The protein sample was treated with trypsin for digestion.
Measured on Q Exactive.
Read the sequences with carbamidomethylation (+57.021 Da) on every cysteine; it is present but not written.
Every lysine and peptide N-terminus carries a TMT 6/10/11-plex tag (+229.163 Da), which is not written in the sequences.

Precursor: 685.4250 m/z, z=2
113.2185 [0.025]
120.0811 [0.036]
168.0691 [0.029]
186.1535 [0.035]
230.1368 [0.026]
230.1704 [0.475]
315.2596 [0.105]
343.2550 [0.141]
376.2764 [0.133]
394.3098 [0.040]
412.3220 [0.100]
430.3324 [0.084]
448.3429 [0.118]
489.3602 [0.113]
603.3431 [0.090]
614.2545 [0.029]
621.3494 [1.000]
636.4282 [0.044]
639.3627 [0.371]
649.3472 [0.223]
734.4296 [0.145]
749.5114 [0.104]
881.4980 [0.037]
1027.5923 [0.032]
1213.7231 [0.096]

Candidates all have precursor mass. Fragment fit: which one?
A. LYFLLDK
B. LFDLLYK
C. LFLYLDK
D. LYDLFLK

D

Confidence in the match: 0.99
Peak identities: 621.3494: b3; 230.1704: cleaved tag; 734.4296: b4; 343.2550: b1; 376.2764: y1; 489.3602: y2; 315.2596: a1; 749.5114: y4; 636.4282: y3; 881.4980: b5; 120.0811: immonium F